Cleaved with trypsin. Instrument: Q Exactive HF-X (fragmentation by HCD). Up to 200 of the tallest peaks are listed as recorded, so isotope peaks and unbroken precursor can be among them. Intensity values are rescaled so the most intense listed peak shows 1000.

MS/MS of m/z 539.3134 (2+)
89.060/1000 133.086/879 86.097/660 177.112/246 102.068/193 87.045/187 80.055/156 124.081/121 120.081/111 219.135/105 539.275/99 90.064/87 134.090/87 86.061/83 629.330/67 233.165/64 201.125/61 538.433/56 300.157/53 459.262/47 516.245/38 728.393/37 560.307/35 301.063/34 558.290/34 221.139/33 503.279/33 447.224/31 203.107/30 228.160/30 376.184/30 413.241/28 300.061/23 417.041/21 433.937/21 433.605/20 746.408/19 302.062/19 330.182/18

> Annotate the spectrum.
219.135 y2 | 376.184 b3 | 447.224 b4 | 560.307 b5 | 746.408 b7 | 201.125 y2-H2O | 728.393 b7-H2O | 233.165 a2 | 300.157 LDA internal | 413.241 LDAL internal | 86.097 immonium L/I | 120.081 immonium F

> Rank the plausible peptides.
  FLDALVSLLS	99%

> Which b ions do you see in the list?
b3, b4, b5 and b7.

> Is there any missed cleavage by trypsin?
None present.